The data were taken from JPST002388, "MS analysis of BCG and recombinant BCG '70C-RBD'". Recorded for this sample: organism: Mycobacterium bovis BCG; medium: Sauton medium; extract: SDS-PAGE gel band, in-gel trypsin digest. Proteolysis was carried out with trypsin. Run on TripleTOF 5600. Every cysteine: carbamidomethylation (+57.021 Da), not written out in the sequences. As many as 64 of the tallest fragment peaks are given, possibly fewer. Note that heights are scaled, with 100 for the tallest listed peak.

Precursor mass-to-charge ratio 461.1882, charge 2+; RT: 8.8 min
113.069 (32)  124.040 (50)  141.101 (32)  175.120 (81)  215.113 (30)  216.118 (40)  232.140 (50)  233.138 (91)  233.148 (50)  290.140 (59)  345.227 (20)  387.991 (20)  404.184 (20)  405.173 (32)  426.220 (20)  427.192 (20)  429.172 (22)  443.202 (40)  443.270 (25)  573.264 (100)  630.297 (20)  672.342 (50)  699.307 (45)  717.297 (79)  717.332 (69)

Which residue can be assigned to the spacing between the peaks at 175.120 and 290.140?
The peaks are 115.020 apart, matching aspartate (D) with residue mass 115.027.

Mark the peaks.
y1 = 175.120; y2 = 290.140; y3 = 405.173; y5 = 573.264; y6 = 630.297; y7 = 717.332; y7-H2O = 699.307

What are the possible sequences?
GM[Oxidation]SGPADDR (confidence 0.99)

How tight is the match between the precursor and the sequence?
The calculated m/z is 461.1902, so the error is -4.3 ppm.

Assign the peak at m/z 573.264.
At m/z 573.264: y5, corresponding to the last 5 residues (PADDR), charge 1+.

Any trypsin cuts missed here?
None present.